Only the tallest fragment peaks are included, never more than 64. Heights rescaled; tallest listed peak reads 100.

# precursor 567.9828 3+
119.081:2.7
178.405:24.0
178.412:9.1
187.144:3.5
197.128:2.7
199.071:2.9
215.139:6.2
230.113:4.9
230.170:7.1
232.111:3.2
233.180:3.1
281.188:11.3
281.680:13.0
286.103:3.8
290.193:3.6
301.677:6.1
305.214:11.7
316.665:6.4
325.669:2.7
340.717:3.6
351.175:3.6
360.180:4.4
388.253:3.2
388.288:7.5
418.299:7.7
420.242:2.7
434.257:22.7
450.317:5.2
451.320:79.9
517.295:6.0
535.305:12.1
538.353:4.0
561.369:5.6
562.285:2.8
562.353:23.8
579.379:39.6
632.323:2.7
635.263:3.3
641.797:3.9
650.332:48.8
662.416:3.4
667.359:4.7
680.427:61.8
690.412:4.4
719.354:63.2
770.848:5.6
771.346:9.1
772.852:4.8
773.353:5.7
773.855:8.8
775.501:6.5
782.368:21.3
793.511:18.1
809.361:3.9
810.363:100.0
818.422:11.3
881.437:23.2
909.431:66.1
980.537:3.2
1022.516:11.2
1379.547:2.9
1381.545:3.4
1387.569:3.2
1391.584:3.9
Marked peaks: 187.144 int(LT-CO), 197.128 int(LT-H2O), 215.139 int(LT), 230.113 int(TQ), 281.680 y2-NH3++, 290.193 y2++, 305.214 tag ion, 340.717 y3++, 388.253 y4-H2O++, 434.257 b1+, 451.320 y1+, 517.295 b2-H2O+, 535.305 b2+, 561.369 y2-H2O+, 562.353 y2-NH3+, 579.379 y2+, 632.323 b3-H2O+, 650.332 b3+, 662.416 y3-H2O+, 680.427 y3+, 775.501 y4-H2O+, 782.368 a4+, 793.511 y4+, 810.363 b4+, 881.437 a5+, 909.431 b5+, 1022.516 b6+
Candidates:
- (tmtpro)-ETDC(cam)VLTQK(tmtpro)	0.99
Chemical formula: C60[13C]14H126N14[15N]4O24S; Theoretical neutral mass: 1700.9264 Da; Precursor error: +0.1 ppm; Backbone bonds with an ion: 8 of 8; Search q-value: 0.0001; Taxon: Homo sapiens; Stretches of unproven order: none

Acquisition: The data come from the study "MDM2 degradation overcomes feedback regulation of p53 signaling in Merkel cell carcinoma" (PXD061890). The analysed material came from Homo sapiens. Enzymatic digestion was performed using trypsin. For these measurements the instrument was Orbitrap Fusion Lumos and fragmentation was done by HCD.